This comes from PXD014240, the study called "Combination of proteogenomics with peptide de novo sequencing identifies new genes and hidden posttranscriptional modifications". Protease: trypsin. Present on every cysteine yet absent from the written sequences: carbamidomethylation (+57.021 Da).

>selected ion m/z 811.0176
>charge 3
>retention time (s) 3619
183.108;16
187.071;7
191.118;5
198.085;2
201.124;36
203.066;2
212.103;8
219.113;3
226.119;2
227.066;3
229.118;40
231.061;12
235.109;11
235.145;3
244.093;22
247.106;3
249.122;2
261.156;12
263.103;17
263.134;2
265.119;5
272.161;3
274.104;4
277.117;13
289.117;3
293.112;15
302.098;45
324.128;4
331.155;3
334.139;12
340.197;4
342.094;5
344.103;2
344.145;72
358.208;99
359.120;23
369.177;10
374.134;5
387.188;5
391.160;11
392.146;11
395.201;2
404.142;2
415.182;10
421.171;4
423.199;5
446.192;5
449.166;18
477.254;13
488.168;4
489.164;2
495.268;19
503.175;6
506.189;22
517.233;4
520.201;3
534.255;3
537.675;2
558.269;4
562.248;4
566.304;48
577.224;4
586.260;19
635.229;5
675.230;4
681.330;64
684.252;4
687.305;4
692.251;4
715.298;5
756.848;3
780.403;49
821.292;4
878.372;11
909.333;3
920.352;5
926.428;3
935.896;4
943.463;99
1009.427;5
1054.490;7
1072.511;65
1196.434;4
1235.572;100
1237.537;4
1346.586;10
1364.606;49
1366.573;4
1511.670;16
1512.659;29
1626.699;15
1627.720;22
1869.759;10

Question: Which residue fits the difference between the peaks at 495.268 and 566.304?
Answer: Peak-to-peak difference 71.036; matches alanine (A), residue mass 71.037.

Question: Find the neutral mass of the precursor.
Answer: Using (m/z − 1.00728) × 3, the mass is 2430.031 Da.

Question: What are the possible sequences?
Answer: IDDAFDQDFEYEYVDAHPNK
ID confidence: very strong, 99%

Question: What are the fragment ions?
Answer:
187.071  internal-DA
191.118  internal-AF-CO
201.124  a2
203.066  internal-DD-CO
212.103  internal-PN
219.113  internal-AF
229.118  b2
231.061  internal-DD
235.109  internal-FD-CO
244.093  internal-DQ
249.122  internal-FE-CO
261.156  y2
263.103  internal-FD
265.119  internal-EY-CO
277.117  internal-FE
293.112  internal-EY
302.098  internal-DDA
324.128  internal-DAH
334.139  internal-DAF
340.197  y3-H2O
344.145  b3
358.208  y3
359.120  internal-DQD
374.134  internal-DFE-H2O
387.188  a4
391.160  internal-FDQ
392.146  internal-DFE
415.182  b4
423.199  internal-VDAH
449.166  internal-DDAF
477.254  y4-H2O
495.268  y4
506.189  internal-FDQD
520.201  internal-QDFE
534.255  a5
562.248  b5
566.304  y5
681.330  y6
780.403  y7
920.352  b8
926.428  y8-NH3
943.463  y8
1054.490  y9-H2O
1072.511  y9
1235.572  y10
1346.586  y11-H2O
1364.606  y11
1511.670  y12
1626.699  y13
1869.759  y15

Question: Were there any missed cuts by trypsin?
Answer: No missed cleavages.

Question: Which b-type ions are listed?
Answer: b2, b3, b4, b5 and b8.